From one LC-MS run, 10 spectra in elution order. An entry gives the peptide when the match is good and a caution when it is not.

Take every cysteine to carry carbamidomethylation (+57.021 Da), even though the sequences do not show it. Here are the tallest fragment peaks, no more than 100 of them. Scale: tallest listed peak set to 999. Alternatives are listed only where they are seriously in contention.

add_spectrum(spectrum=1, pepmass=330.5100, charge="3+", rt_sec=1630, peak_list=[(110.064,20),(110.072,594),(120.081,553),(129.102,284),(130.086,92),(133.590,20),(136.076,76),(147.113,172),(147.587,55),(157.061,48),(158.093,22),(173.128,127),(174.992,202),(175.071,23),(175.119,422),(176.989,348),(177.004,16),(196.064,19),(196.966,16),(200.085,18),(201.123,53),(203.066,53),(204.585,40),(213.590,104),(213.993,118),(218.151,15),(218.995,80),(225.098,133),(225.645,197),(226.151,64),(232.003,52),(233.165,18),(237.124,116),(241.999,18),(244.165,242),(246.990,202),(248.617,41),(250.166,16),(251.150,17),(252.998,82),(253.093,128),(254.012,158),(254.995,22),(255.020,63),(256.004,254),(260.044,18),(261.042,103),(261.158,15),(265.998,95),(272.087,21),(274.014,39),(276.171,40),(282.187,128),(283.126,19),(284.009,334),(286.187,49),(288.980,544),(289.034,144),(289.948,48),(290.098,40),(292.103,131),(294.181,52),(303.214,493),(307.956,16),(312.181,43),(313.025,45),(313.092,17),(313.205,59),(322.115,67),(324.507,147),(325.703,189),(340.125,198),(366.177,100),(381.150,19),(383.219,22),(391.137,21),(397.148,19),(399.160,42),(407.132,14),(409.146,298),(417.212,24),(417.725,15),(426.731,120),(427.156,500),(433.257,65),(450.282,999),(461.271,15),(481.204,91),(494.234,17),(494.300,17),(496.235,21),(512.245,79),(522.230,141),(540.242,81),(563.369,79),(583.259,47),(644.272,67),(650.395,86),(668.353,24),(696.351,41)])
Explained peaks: 450.28 (y3), 110.07 (immonium H), 120.08 (immonium F), 427.16 (b4), 303.21 (y2), 175.12 (y1), 409.15 (b4-H2O), 340.13 (b3), 225.65 (y3++), 325.70 (y5++), 324.51 (prec-H2O+++), 522.23 (b5-H2O), 225.10 (b2), 282.19 (y4++), 173.13 (int SL-CO), 426.73 (y7++), 650.40 (y5), 540.24 (b5), 563.37 (y4), 512.25 (a5), 322.12 (b3-H2O), 433.26 (y3-NH3), 201.12 (int SL), 203.07 (int SD), 286.19 (y2-NH3), 399.16 (a4), 276.17 (int FK), 290.10 (int SDS), 175.07 (int SD-CO), 158.09 (y1-NH3), 383.22 (y6++), 272.09 (int SDS-H2O), 233.17 (int LF-CO), 261.16 (int LF), 417.73 (y7-H2O++)
Assignment: HSDSLFKR
How sure: 0.99
Mods: none
Formula: C43H68N14O13
Bonds covered: 7 of 7
Protein match: Syndecan-2 (SDC2, P34741)
Observed mass: 988.508 Da

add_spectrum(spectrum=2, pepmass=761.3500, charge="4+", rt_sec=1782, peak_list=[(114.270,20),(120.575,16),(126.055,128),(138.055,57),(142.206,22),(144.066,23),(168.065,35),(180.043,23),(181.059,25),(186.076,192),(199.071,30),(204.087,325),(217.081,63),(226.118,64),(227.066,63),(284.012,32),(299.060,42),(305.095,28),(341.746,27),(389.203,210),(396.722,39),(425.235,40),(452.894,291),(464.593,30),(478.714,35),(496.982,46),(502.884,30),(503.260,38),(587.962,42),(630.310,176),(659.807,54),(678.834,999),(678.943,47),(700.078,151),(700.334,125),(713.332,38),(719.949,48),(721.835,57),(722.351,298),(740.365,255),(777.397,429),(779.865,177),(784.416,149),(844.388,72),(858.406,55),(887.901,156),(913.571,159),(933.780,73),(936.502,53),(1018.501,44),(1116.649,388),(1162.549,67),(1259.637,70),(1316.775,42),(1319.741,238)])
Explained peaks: 678.83 (y13++), 777.40 (y7), 722.35 (y14++), 452.89 (y13+++), 389.20 (y7++), 779.87 (y15++), 630.31 (y12++), 887.90 (y17++), 700.08 (y27++++), 700.33 (y27++++ iso1), 844.39 (y16++), 1162.55 (y11), 226.12 (int PQ), 227.07 (b2-H2O), 217.08 (a2), 1018.50 (b9-H2O)
Assignment: EDPQARPLEGSSSEDSPPEGQAPPSHSPR with an M+1 precursor
How sure: 0.85
Other contenders: something else, probability 0.15
Mods: none
Formula: C125H193N39O50
Bonds covered: 9 of 28
Protein match: General transcription factor 3C polypeptide 1 (GTF3C1, Q12789)
Observed mass: 3041.371 Da (M+1 peak)

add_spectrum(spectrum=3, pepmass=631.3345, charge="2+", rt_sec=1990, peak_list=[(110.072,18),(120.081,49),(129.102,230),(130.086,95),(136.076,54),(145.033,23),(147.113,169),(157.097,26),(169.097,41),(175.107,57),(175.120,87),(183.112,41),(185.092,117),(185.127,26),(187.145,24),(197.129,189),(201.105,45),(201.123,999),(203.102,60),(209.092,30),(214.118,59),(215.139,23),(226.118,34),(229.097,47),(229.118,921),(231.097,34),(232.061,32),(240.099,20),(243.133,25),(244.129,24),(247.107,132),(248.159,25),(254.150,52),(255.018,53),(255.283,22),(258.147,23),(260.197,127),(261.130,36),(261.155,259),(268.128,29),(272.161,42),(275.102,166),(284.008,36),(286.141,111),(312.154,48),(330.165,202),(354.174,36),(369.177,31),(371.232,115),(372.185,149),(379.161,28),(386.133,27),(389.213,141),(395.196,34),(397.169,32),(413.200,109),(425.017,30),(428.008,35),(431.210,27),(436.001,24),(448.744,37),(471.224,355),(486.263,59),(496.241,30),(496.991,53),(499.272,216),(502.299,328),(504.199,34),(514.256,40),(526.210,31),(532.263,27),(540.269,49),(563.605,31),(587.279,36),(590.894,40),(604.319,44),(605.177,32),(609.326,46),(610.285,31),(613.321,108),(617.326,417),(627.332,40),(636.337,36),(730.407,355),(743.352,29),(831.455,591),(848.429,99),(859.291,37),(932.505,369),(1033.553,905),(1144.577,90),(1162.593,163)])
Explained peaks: 201.12 (a2), 229.12 (b2), 1033.55 (y9), 831.46 (y7), 617.33 (y5), 932.51 (y8), 730.41 (y6), 502.30 (y4), 261.16 (y2), 129.10 (y1-H2O), 330.17 (b3), 197.13 (int TL-H2O), 147.11 (y1), 1162.59 (y10), 372.19 (y3-NH3), 389.21 (y3), 185.09 (int TT-H2O), 413.20 (b4-H2O), 130.09 (y1-NH3), 1144.58 (y10-H2O), 203.10 (int TT), 175.11 (int TT-CO), 312.15 (b3-H2O), 514.26 (b5-H2O), 627.33 (b6-H2O), 231.10 (int ET), 743.35 (b7-NH3), 431.21 (b4), 532.26 (b5), 244.13 (y2-NH3), 187.15 (int TL-CO), 215.14 (int TL)
Assignment: VETTTLN[Deamidated]IQNK
How sure: 0.99
Mods: deamidation on N7
Formula: C53H92N14O21
Bonds covered: 10 of 10
Protein match: Syndecan-2 (SDC2, P34741)
Observed mass: 1260.654 Da

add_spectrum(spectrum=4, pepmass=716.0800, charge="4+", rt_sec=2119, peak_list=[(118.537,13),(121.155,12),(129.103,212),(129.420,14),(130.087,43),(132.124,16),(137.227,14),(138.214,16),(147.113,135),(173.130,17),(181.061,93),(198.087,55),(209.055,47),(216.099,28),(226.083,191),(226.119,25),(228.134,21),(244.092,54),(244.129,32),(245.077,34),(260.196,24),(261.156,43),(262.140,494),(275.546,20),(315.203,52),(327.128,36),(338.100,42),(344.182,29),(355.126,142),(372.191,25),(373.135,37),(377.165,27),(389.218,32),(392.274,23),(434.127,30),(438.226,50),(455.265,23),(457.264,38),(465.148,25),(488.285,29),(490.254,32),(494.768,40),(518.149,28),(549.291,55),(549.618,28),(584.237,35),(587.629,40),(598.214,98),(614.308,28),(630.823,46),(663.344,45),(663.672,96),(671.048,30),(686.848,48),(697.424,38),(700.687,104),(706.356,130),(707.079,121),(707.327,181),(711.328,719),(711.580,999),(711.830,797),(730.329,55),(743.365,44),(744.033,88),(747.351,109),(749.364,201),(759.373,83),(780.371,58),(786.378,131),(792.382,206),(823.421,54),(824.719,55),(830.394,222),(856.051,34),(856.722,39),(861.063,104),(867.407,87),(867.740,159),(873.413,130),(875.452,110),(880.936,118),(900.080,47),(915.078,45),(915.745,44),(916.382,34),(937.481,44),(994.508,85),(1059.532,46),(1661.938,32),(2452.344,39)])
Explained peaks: 711.58 (prec-H2O++++), 711.83 (prec-NH3++++), 262.14 (y2), 830.39 (y21+++), 129.10 (y1-H2O), 792.38 (y20+++), 749.36 (y19+++), 226.08 (b2-H2O), 867.74 (b22+++ iso1), 355.13 (b3-H2O), 147.11 (y1), 873.41 (y22+++), 706.36 (y18+++), 880.94 (y15++), 875.45 (y7), 747.35 (y6), 598.21 (b5-H2O), 663.67 (y17+++ iso1), 867.41 (b22+++), 994.51 (y17++), 759.37 (y13++), 730.33 (y6-NH3), 549.29 (y14+++), 244.09 (b2), 823.42 (y14++), 438.23 (y7++), 630.82 (y11++), 663.34 (y17+++), 937.48 (y16++), 130.09 (y1-NH3), 587.63 (y15+++), 494.77 (y8++), 373.14 (b3), 244.13 (y2-H2O), 490.25 (y4), 216.10 (a2), 377.17 (y3), 228.13 (int NL)
Assignment: Q[Deamidated]NENEEENLDKEQTGNLKQELDDK
How sure: 0.70
Other contenders: QN[Deamidated]ENEEENLDKEQTGNLKQELDDK, probability 0.25
Positional isomers that this scan does not fully resolve.
Protein match: ATP-dependent RNA helicase DDX24 (DDX24, Q9GZR7)
Observed mass: 2860.291 Da

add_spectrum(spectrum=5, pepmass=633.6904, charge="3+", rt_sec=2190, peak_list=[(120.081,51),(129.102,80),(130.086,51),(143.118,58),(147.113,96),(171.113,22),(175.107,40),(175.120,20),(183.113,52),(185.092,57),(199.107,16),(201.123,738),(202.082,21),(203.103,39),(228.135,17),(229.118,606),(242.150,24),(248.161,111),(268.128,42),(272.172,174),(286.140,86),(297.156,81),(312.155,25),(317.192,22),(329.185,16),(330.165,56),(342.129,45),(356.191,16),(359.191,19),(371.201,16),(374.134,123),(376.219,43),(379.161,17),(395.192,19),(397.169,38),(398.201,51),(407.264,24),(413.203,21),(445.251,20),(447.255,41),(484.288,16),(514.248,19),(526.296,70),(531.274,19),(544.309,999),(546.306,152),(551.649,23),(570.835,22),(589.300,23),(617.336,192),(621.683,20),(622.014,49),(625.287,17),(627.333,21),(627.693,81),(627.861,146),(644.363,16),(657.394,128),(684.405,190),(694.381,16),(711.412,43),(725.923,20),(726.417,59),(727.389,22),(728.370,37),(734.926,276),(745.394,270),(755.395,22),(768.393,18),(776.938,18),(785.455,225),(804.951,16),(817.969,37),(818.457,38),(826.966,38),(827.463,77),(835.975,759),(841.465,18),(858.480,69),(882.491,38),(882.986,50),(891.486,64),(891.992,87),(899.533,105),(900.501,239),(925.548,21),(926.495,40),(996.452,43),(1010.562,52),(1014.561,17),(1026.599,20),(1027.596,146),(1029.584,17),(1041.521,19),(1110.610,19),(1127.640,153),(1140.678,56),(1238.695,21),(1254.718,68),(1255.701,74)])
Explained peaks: 544.31 (y5), 835.98 (y15++), 201.12 (a2), 229.12 (b2), 734.93 (y13++), 900.50 (y16++), 785.46 (y14++), 684.41 (y12++), 627.86 (y11++), 1027.60 (y9), 657.39 (y6), 248.16 (y2), 899.53 (y8), 147.11 (y1), 891.99 (y16-NH3++), 627.69 (prec-H2O+++), 297.16 (int PAQ), 129.10 (y1-H2O), 827.46 (y15-NH3++), 526.30 (y5-H2O), 1254.72 (y11), 891.49 (y16-H2O++), 726.42 (y13-NH3++), 185.09 (int TT-H2O), 1140.68 (y10), 330.17 (b3), 1010.56 (y9-NH3), 398.20 (int PAQT), 130.09 (y1-NH3), 376.22 (y3), 447.26 (y4), 175.11 (int TT-CO), 203.10 (int TT), 826.97 (y15-H2O++), 312.16 (b3-H2O), 242.15 (int IQ), 570.84 (y10++), 627.33 (b6-H2O), 413.20 (b4-H2O), 725.92 (y13-H2O++), 359.19 (y3-NH3), 514.25 (b5-H2O), 776.94 (y14-NH3++), 228.14 (int LN), 329.19 (int TLN), 371.20 (int QNK), 356.19 (int NIQ), 484.29 (int IQNK)
Assignment: VETTTLNIQNKIPAQTK
How sure: 0.99
Mods: none
Formula: C82H143N23O28
Bonds covered: 15 of 16
Protein match: Syndecan-2 (SDC2, P34741)
Observed mass: 1898.049 Da

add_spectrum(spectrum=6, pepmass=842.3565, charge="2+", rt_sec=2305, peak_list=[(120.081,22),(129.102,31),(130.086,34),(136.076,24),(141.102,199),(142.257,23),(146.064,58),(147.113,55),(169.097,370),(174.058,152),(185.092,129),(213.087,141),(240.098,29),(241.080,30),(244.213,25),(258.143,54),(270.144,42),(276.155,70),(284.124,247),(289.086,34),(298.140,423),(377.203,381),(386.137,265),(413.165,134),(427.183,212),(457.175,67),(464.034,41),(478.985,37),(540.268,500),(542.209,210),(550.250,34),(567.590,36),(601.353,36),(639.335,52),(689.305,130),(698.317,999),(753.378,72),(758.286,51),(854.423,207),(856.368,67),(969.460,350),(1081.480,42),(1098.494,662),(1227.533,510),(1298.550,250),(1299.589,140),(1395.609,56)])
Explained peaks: 698.32 (y12++), 1098.49 (y9), 1227.53 (y10), 540.27 (y4), 298.14 (int PAE), 377.20 (y3), 169.10 (int PA), 969.46 (y8), 386.14 (b3), 284.12 (int DPA), 427.18 (int PAEE), 542.21 (int PAEED), 854.42 (y7), 141.10 (int PA-CO), 174.06 (b1), 213.09 (int DP), 413.17 (int DPAE), 689.31 (y12-H2O++), 185.09 (int DP-CO), 753.38 (y6), 276.16 (y2), 457.18 (b4), 146.06 (a1), 147.11 (y1), 258.14 (y2-H2O), 639.34 (y5), 130.09 (y1-NH3), 289.09 (b2), 129.10 (y1-H2O), 136.08 (immonium Y)
Assignment: [Acetyl]-MDPAEEDTNVYTEK
How sure: 0.99
Mods: acetylation on the N-terminus
Formula: C70H106N16O30S
Bonds covered: 13 of 13
Protein match: Syndecan-2 (SDC2, P34741)
Observed mass: 1682.698 Da

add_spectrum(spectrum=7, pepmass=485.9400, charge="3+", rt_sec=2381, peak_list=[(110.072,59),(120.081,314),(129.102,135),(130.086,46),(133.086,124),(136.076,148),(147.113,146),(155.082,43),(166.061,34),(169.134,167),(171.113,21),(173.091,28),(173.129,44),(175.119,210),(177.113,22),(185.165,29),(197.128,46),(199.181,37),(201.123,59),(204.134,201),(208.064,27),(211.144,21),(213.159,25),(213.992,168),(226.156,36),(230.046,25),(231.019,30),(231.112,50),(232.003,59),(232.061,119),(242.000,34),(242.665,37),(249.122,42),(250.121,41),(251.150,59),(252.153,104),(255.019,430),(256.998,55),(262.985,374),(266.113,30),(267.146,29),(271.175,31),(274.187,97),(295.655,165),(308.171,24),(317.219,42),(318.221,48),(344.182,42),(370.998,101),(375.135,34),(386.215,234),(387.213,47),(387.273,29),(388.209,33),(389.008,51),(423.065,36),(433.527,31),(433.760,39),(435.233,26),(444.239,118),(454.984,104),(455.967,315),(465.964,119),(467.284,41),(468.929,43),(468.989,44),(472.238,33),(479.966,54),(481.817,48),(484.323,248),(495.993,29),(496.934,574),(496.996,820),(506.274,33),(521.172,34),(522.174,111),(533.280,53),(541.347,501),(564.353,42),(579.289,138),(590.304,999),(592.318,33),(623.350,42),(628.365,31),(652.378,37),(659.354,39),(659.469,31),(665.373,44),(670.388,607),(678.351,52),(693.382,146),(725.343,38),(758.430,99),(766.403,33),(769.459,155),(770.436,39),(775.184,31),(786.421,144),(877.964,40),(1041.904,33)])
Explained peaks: 590.30 (b5), 670.39 (y6), 541.35 (y5), 120.08 (immonium F), 484.32 (y4), 386.22 (b3), 175.12 (y1), 295.66 (b5++), 769.46 (y7), 786.42 (b7), 758.43 (a7), 274.19 (y2), 533.28 (b4), 344.18 (b6++), 433.76 (y8++), 652.38 (y6-H2O), 242.67 (y4++), 271.18 (y5++), 267.15 (b4++), 387.27 (y3)
Assignment: RTQFGPVEGPLVR
How sure: 0.99
Mods: none
Formula: C65H106N20O18
Bonds covered: 10 of 12
Protein match: PR domain zinc finger protein 10 (PRDM10, Q9NQV6)
Observed mass: 1454.798 Da

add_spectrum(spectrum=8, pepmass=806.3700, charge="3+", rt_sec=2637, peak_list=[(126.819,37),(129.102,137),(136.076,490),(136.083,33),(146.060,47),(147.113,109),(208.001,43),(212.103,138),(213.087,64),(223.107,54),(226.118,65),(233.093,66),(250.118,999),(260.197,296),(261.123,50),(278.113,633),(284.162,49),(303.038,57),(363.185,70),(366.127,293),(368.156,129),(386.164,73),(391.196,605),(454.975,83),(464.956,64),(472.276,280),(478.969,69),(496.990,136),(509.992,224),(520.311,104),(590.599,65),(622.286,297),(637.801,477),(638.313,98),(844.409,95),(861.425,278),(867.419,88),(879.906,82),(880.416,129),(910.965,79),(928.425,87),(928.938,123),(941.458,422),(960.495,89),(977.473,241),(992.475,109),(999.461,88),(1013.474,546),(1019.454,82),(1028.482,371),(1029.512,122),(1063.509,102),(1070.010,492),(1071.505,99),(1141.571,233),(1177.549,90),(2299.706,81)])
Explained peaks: 250.12 (a2), 278.11 (b2), 391.20 (b3), 1013.47 (y17++), 1070.01 (y18++), 136.08 (immonium Y), 941.46 (y8), 1028.48 (y9), 260.20 (y2), 472.28 (y4), 1141.57 (y10), 129.10 (y1-H2O), 147.11 (y1), 844.41 (y7), 867.42 (y15++), 213.09 (int PD)
Assignment: NYIYEDAYDKLSPENEPDLK with an M+1 precursor
How sure: 0.90
Mods: none
Formula: C108H158N24O39
Bonds covered: 10 of 19
Protein match: Ubiquitin-protein ligase E3C (UBE3C, Q15386)
Observed mass: 2416.088 Da (M+1 peak)

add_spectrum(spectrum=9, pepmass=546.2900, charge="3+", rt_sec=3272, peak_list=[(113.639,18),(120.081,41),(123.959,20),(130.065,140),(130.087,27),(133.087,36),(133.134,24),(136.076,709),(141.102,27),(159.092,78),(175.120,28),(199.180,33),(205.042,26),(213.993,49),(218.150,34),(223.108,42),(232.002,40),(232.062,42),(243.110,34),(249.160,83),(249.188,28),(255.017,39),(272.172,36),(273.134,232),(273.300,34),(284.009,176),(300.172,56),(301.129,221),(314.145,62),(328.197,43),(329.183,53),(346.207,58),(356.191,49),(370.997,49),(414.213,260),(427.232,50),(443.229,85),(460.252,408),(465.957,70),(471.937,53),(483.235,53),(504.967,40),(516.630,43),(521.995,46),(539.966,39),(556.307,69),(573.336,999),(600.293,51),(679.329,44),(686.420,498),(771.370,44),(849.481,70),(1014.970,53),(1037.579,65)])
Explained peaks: 573.34 (y5), 136.08 (immonium Y), 686.42 (y6), 460.25 (y4), 414.21 (b3), 273.13 (a2), 301.13 (b2), 443.23 (y4-NH3), 159.09 (immonium W), 849.48 (y7), 556.31 (y5-NH3), 314.15 (int NQA), 346.21 (y3), 300.17 (int WI), 329.18 (y3-NH3), 600.29 (b4), 427.23 (int INQA), 356.19 (int INQ), 328.20 (y3-H2O), 218.15 (y2), 243.11 (int NQ), 130.09 (y1-NH3)
Assignment: NWIWTSYIINQAK
How sure: 0.99
Mods: none
Formula: C78H113N19O20
Bonds covered: 9 of 12
Protein match: General transcription factor 3C polypeptide 1 (GTF3C1, Q12789)
Observed mass: 1635.848 Da

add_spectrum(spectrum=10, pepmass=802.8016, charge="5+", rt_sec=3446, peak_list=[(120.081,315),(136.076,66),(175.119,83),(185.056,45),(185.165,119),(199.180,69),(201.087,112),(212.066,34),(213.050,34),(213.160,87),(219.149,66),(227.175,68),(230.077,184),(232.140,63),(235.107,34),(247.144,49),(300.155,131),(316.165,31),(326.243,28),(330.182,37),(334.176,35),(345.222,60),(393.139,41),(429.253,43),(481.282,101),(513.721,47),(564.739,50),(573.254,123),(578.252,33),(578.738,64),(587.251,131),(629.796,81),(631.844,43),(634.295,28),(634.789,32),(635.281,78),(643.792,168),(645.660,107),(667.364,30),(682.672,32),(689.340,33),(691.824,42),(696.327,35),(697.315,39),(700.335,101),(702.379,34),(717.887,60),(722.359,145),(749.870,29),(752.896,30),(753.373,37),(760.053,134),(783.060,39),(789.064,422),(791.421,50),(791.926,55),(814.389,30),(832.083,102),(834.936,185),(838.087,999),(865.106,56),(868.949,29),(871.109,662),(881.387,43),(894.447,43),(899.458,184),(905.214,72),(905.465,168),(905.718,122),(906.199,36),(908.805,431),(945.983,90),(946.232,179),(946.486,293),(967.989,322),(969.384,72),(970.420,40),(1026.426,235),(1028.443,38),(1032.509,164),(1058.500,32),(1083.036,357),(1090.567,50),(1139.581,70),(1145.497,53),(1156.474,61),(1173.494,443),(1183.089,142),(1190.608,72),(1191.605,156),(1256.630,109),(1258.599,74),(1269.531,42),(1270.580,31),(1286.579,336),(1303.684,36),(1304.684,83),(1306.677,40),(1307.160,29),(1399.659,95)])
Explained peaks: 838.09 (y21+++), 871.11 (y22+++), 1173.49 (b10), 908.81 (y23+++), 789.06 (y20+++), 1083.04 (y18++), 1286.58 (b11), 967.99 (y16++), 120.08 (immonium F), 1026.43 (b9), 834.94 (y14++), 899.46 (y15++), 230.08 (b2), 643.79 (b11++), 1032.51 (y17++), 722.36 (y18+++), 1183.09 (y20++), 760.05 (y19+++), 587.25 (b10++), 185.17 (int LV-CO), 201.09 (int AE), 1256.63 (y21++), 645.66 (y16+++), 481.28 (y7++), 700.34 (b12++), 1399.66 (b12), 213.16 (int LV), 175.12 (y1), 635.28 (b11-NH3++), 1139.58 (y19++), 199.18 (int LL-CO), 227.18 (int LL), 219.15 (int VF-CO), 136.08 (immonium Y), 578.74 (b10-NH3++), 1156.47 (b10-NH3), 717.89 (y12++), 791.93 (y13++ iso1), 1145.50 (a10), 791.42 (y13++), 247.14 (int VF), 513.72 (b9++), 631.84 (y10++), 691.82 (b12-NH3++), 393.14 (b3), 334.18 (int VFS), 235.11 (int FS), 212.07 (b2-H2O), 213.05 (b2-NH3), 634.79 (b11-H2O++), 316.17 (int VFS-H2O), 667.36 (y11++), 749.87 (b13++), 326.24 (int LLV)
Assignment: DNYFRSGEGFLLVFSITEHESFTATAEFREQILR
How sure: 0.99
Mods: none
Formula: C182H269N47O56
Bonds covered: 20 of 33
Protein match: Ras-related protein Ral-B (RALB, P11234)
Observed mass: 4008.972 Da

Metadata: Sampled organism(s): Homo sapiens. The proteins had been digested by trypsin. Fragmentation technique: HCD.